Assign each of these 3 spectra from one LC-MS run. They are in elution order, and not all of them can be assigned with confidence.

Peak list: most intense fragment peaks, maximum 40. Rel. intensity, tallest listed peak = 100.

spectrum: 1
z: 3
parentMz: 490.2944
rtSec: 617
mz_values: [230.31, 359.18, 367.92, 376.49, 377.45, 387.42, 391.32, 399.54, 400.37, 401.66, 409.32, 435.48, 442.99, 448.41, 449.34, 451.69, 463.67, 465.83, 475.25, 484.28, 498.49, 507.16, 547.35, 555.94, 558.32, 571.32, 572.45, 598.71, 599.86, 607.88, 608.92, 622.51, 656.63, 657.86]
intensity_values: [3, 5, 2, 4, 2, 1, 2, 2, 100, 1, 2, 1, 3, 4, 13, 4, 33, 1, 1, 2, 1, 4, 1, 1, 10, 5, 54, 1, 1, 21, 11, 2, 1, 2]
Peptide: none found

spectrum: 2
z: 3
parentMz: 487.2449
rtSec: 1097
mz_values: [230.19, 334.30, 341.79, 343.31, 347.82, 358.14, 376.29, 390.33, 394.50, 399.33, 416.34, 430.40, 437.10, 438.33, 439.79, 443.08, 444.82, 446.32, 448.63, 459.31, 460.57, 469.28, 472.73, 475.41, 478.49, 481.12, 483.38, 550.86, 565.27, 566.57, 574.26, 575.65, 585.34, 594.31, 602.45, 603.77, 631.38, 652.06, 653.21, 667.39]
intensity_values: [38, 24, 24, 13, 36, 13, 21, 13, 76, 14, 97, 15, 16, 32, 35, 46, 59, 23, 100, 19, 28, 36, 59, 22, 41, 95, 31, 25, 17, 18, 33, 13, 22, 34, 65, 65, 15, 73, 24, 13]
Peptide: [TMT6plex]-RGGPISFSS[Phospho]SR (low); [TMT6plex]-RGGPISFS[Phospho]SSR (very low); [TMT6plex]-RGGPISFSSS[Phospho]R (very low)
Peak identities for the leading candidate: b6^2+ at 399.33, b7^2+ at 472.73, y5-98 at 565.27, b6-18^2+ at 390.33, b9-98^2+ at 550.86, b10-98^2+ at 594.31

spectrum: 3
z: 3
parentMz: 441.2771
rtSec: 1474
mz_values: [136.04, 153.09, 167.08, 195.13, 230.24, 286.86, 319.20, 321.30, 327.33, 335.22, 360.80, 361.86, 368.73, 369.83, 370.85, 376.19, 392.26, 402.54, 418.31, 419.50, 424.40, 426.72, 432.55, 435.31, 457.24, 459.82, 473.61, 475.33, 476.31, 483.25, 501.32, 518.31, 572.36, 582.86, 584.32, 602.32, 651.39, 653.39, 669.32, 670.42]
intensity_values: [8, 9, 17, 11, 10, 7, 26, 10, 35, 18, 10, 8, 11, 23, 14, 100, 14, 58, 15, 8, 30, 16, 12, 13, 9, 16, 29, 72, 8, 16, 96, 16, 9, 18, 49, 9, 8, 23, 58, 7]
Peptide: unknown

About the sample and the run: The sample is from Homo sapiens. Conditions of this sample: strain: HEK293T; material: cells; extract: phosphopeptide enrichment (Fe-NTA); fraction: 6. Peptides were produced with trypsin as the protease. Mass spectrometer Orbitrap Fusion Lumos, fragmentation CID. MS2 resolution: low (0.5 m/z tolerance).